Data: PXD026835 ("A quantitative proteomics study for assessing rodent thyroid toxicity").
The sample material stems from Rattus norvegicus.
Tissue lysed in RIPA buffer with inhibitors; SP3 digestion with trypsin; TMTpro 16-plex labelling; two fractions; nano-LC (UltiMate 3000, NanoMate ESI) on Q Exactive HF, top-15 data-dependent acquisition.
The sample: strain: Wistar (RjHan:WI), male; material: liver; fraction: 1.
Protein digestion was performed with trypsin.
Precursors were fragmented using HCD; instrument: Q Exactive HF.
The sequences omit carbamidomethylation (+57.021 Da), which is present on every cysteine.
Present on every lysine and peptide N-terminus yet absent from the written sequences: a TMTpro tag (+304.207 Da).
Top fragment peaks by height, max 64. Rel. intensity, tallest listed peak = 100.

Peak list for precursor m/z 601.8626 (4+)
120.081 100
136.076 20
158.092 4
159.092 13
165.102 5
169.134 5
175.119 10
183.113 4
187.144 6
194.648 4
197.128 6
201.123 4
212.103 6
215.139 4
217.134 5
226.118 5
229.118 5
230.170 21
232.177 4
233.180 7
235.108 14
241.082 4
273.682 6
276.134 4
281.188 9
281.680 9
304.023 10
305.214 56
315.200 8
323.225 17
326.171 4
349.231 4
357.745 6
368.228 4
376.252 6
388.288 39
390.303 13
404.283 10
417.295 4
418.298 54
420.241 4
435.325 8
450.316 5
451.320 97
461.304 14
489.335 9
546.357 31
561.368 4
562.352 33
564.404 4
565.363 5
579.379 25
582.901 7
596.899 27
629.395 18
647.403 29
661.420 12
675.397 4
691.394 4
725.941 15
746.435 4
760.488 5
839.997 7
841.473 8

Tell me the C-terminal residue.
Lysine (K)

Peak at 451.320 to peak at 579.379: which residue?
Spacing 128.059 -> glutamine (Q), residue mass 128.059.

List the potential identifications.
1) LQTLKEELDFQK | 99%

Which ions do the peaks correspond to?
imm(F) = 120.081 | y(1) = 451.320 | tag ion = 305.214 | b(1) = 418.298 | y(2)-NH3 = 562.352 | b(2) = 546.357 | b(3) = 647.403 | b(5)++ = 596.899 | y(2) = 579.379 | b(3)-H2O = 629.395 | b(7)++ = 725.941 | a(1) = 390.303 | b(6)++ = 661.420 | y(2)-NH3++ = 281.680 | y(4) = 841.473 | b(9)++ = 839.997 | internal TL-H2O = 197.128 | internal TL-CO = 187.144 | b(4) = 760.488 | internal LD = 229.118 | internal KEE = 691.394 | internal TL = 215.139 | internal LD-CO = 201.123 | internal FQ = 276.134 | y(2)-H2O = 561.368

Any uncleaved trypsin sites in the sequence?
Yes, 1; the enzyme did not cut after K5.